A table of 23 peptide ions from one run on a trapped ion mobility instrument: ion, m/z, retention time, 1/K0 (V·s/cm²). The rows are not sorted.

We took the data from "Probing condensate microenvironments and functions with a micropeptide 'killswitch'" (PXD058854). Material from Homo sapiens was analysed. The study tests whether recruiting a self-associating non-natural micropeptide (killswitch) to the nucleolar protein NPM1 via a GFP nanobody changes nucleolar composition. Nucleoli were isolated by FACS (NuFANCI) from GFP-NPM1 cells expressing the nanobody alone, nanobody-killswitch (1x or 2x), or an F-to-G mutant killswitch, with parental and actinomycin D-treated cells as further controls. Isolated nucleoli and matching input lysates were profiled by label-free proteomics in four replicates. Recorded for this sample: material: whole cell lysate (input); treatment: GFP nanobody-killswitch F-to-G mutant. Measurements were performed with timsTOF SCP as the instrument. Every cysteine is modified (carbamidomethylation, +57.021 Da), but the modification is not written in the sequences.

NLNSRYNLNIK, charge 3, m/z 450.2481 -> 1/K0 0.816, RT 26.0 min
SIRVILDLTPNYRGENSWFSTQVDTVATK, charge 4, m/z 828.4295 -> 1/K0 1.040, RT 50.5 min
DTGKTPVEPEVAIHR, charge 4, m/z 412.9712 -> 1/K0 0.744, RT 21.9 min
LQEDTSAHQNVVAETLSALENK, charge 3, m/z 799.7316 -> 1/K0 0.949, RT 47.6 min
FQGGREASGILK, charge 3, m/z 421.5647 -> 1/K0 0.770, RT 20.3 min
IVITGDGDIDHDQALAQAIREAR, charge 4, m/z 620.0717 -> 1/K0 0.894, RT 39.1 min
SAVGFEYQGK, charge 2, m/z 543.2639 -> 1/K0 0.858, RT 22.1 min
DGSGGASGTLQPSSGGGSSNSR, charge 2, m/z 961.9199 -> 1/K0 1.084, RT 13.0 min
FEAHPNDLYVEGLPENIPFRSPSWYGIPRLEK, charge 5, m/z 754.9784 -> 1/K0 1.012, RT 52.0 min
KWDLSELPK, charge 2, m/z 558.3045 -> 1/K0 0.897, RT 34.1 min
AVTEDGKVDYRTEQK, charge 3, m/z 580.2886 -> 1/K0 0.860, RT 12.9 min
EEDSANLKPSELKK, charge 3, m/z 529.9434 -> 1/K0 0.790, RT 15.3 min
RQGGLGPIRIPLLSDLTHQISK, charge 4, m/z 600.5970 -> 1/K0 0.903, RT 51.2 min
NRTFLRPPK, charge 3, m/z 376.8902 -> 1/K0 0.680, RT 15.7 min
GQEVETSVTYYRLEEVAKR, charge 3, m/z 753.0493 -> 1/K0 0.988, RT 32.8 min
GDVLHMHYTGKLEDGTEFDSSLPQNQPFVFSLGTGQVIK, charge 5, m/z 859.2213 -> 1/K0 1.086, RT 51.0 min
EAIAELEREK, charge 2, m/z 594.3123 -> 1/K0 0.925, RT 19.7 min
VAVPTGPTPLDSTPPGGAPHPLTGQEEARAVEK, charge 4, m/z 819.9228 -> 1/K0 1.048, RT 34.6 min
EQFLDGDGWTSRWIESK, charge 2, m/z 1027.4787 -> 1/K0 1.243, RT 44.1 min
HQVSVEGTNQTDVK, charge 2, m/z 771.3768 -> 1/K0 1.029, RT 13.4 min
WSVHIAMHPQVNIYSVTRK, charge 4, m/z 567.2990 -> 1/K0 0.837, RT 38.1 min
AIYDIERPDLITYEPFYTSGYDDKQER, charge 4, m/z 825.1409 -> 1/K0 1.033, RT 46.7 min
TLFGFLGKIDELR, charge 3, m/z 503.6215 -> 1/K0 0.811, RT 53.9 min